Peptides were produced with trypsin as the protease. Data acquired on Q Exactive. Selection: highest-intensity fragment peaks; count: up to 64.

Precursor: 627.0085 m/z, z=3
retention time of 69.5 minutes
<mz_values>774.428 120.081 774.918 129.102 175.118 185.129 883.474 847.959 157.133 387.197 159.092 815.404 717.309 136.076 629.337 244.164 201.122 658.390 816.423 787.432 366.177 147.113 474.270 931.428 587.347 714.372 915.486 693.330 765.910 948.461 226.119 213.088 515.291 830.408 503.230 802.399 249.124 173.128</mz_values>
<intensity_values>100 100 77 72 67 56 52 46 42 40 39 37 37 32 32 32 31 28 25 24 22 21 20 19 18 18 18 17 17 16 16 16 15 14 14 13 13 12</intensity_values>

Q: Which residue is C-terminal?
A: R, arginine.

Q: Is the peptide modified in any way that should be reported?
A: No modification to report.

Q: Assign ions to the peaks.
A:
mz,ion
175.118,y1
474.270,y4
587.347,y5
658.390,y6
787.432,y7
915.486,y8
774.428,y13^2
847.959,y14^2
883.474,y15^2
185.129,b2
765.910,y13-17^2
157.133,a2
120.081,F immonium

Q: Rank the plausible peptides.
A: IAFPLREHQEALAVER - firm, 99%
Apparently also in the isolation window: DLHHVDVDKTEVSLVWNKPDR, 4+, precursor 626.32. Ions: b3 366.177, y3 387.197, y4 515.291, y5 629.337, b8 931.428